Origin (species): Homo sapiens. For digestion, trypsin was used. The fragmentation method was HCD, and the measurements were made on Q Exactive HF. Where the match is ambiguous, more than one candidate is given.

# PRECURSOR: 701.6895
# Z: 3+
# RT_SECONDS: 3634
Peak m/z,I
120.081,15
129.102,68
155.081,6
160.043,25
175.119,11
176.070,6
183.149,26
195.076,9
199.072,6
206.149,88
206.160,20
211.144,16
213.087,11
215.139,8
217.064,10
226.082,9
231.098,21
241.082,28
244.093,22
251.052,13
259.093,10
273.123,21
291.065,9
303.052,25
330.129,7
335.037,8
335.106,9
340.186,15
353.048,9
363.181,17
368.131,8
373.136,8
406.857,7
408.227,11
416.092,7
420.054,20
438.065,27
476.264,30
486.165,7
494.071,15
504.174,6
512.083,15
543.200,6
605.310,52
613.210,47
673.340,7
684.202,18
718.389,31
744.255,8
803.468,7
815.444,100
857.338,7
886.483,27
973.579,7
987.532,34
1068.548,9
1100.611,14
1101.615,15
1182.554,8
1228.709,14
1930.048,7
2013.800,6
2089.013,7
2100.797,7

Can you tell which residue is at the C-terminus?
That is arginine (R).

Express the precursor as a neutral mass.
From (m/z − 1.00728) × 3 we get 2102.047 Da.

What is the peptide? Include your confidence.
EEENEMIKLTAPLEIGMR
Match probability: 0.99

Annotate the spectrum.
815.444 = y7 | 605.310 = y5 | 613.210 = b5-H2O | 987.532 = y9 | 718.389 = y6 | 476.264 = y4 | 241.082 = b2-H2O | 886.483 = y8 | 183.149 = internal PL-CO | 244.093 = internal EN | 231.098 = a2 | 363.181 = y3 | 211.144 = internal PL | 1101.615 = y10 M+1 | 340.186 = internal PLE | 1228.709 = y11 | 1100.611 = y10 | 175.119 = y1 | 408.227 = y7(2+) | 259.093 = b2 | 226.082 = internal EN-H2O | 373.136 = internal EEN | 215.139 = internal LT | 744.255 = b6-H2O | 857.338 = b7-H2O | 504.174 = internal ENEM

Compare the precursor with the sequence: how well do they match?
Using the theoretical m/z of 701.6869, one obtains an error of +3.7 ppm.

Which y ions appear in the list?
y1, y3, y4, y5, y6, y7, y8, y9, y10 and y11.